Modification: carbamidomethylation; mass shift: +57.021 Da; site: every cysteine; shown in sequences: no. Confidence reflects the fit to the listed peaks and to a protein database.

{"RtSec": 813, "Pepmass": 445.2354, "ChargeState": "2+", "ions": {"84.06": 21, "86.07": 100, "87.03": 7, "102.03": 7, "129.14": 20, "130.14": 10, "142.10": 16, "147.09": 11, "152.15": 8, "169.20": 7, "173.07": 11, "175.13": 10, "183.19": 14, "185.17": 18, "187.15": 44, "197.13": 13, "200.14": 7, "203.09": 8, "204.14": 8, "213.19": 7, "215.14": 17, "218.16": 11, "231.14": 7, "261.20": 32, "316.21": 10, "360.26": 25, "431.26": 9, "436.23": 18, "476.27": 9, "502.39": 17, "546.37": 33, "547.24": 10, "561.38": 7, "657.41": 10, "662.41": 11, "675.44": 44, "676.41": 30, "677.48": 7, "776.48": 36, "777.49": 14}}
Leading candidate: LTEGEVGGK
Match probability: 0.99
PTMs: none; Molecular formula: C37H64N10O15; Calculated monoisotopic mass: 888.4553 Da; Precursor mass error: +1.1 ppm; Protein match: Uncharacterized protein (TGME49_293360, A0A125YR47); Residues: 14-22; Species: Toxoplasma gondii; Order not shown by the fragments: G4-E5
Peak annotations:
129.14 y1-H2O
147.09 y1
187.15 a2
197.13 b2-H2O
204.14 y2
215.14 b2
261.20 y3
316.21 a3
360.26 y4
436.23 precursor-H2O²⁺
546.37 y6
547.24 y6 isotope
675.44 y7
776.48 y8
777.49 y8 isotope

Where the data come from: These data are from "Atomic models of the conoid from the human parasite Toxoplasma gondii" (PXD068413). Sample origin: Toxoplasma gondii. Digestion was done with trypsin. The mass spectrometer was Orbitrap Eclipse. Fragment m/z values are accurate only to about 0.5.